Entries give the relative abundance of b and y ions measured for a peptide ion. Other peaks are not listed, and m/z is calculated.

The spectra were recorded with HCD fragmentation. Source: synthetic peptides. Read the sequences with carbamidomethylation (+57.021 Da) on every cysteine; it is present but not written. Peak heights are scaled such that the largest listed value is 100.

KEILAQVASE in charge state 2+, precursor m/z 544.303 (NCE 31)
148.06 (63) [y1+]
235.09 (100) [y2+]
258.14 (10) [b2+]
278.18 (4) [b5++]
306.13 (13) [y3+]
342.21 (13) [b6++]
371.23 (18) [b3+]
391.74 (6) [b7++]
405.20 (7) [y4+]
484.31 (18) [b4+]
555.35 (29) [b5+]
683.41 (70) [b6+]
782.48 (52) [b7+]
853.51 (33) [b8+]

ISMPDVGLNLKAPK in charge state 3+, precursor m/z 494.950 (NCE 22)
201.12 (15) [b2+]
244.17 (2) [y2+]
315.20 (2) [y3+]
470.30 (5) [y9++]
527.82 (2) [y10++]
576.34 (100) [y11++]
641.86 (46) [y12++]
670.42 (2) [y6+]
685.38 (57) [y13++]
840.53 (3) [y8+]
939.60 (2) [y9+]
1151.68 (1) [y11+]

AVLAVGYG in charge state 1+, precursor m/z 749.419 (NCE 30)
171.11 (8) [b2+]
239.10 (11) [y2+]
284.20 (42) [b3+]
296.12 (11) [y3+]
355.23 (100) [b4+]
395.19 (15) [y4+]
454.30 (32) [b5+]
466.23 (8) [y5+]
511.32 (31) [b6+]
579.31 (5) [y6+]
674.39 (21) [b7+]

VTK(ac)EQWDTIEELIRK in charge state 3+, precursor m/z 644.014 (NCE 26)
147.11 (2) [y1+]
201.12 (14) [b2+]
303.21 (4) [y2+]
329.72 (1) [y5++]
371.23 (5) [b3+]
394.24 (4) [y6++]
416.30 (4) [y3+]
450.78 (3) [y7++]
500.27 (4) [b4+]
501.30 (4) [y8++]
515.75 (4) [b8++]
529.38 (4) [y4+]
558.82 (5) [y9++]
628.33 (4) [b5+]
651.86 (15) [y10++]
658.42 (9) [y5+]
715.89 (19) [y11++]
780.41 (69) [y12++]
787.47 (23) [y6+]
814.41 (2) [b6+]
865.46 (100) [y13++]
900.55 (6) [y7+]
915.98 (46) [y14++]
929.44 (2) [b7+]
1001.60 (6) [y8+]
1030.48 (4) [b8+]
1116.63 (6) [y9+]
1302.71 (4) [y10+]

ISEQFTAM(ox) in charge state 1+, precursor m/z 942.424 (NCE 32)
166.05 (85) [y1+]
201.12 (20) [b2+]
237.09 (100) [y2+]
330.17 (15) [b3+]
338.14 (43) [y3+]
458.22 (42) [b4+]
485.21 (43) [y4+]
605.29 (24) [b5+]
613.27 (9) [y5+]
706.34 (10) [b6+]
777.38 (7) [b7+]

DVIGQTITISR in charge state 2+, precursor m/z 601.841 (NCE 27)
175.12 (2) [y1+]
215.10 (40) [b2+]
262.15 (7) [y2+]
328.19 (11) [b3+]
375.24 (5) [y3+]
385.21 (5) [b4+]
409.74 (4) [y7++]
476.28 (20) [y4+]
494.79 (14) [y9++]
589.37 (15) [y5+]
614.31 (3) [b6+]
690.41 (36) [y6+]
818.47 (17) [y7+]
875.49 (100) [y8+]
988.58 (27) [y9+]

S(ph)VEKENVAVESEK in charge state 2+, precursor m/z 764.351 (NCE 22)
147.11 (14) [y1+]
276.16 (11) [y2+]
363.19 (39) [y3+]
396.12 (22) [b3+]
492.23 (69) [y4+]
566.80 (48) [y10++]
591.30 (25) [y5+]
631.32 (100) [y11++]
653.25 (13) [b5+]
662.34 (56) [y6+]
680.85 (66) [y12++]
761.40 (14) [y7+]
866.37 (29) [b7+]
875.45 (46) [y8+]
937.40 (16) [b8+]
1004.49 (63) [y9+]
1036.47 (27) [b9+]
1132.58 (30) [y10+]
1165.51 (28) [b10+]

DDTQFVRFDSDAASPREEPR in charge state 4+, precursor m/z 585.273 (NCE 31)
175.12 (5) [y1+]
231.06 (20) [b2+]
272.17 (84) [y2+]
332.11 (4) [b3+]
392.21 (2) [y6++]
401.21 (2) [y3+]
435.73 (2) [y7++]
460.17 (1) [b4+]
471.24 (4) [y8++]
506.76 (48) [y9++]
544.93 (27) [y14+++]
564.28 (6) [y10++]
577.95 (38) [y15+++]
607.24 (2) [b5+]
607.79 (24) [y11++]
626.97 (100) [y16+++]
665.31 (9) [y12++]
669.66 (64) [y17+++]
703.34 (41) [y18+++]
738.84 (10) [y13++]
741.69 (6) [y19+++]
969.43 (2) [b17++]

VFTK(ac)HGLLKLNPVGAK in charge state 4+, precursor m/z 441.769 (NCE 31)
147.11 (32) [y1+]
218.15 (9) [y2+]
236.15 (11) [y5++]
247.14 (14) [b2+]
275.17 (40) [y3+]
276.18 (4) [y8+++]
374.24 (8) [y4+]
413.76 (15) [y8++]
416.26 (15) [y12+++]
470.30 (8) [y9++]
471.29 (92) [y5+]
472.96 (13) [y13+++]
506.64 (71) [y14+++]
526.84 (4) [y10++]
555.36 (38) [y11++]
555.67 (64) [y15+++]
585.34 (46) [y6+]
623.89 (100) [y12++]
698.42 (56) [y7+]
708.94 (34) [y13++]
759.46 (26) [y14++]
826.51 (23) [y8+]
939.60 (14) [y9+]
1052.68 (2) [y10+]
1109.70 (13) [y11+]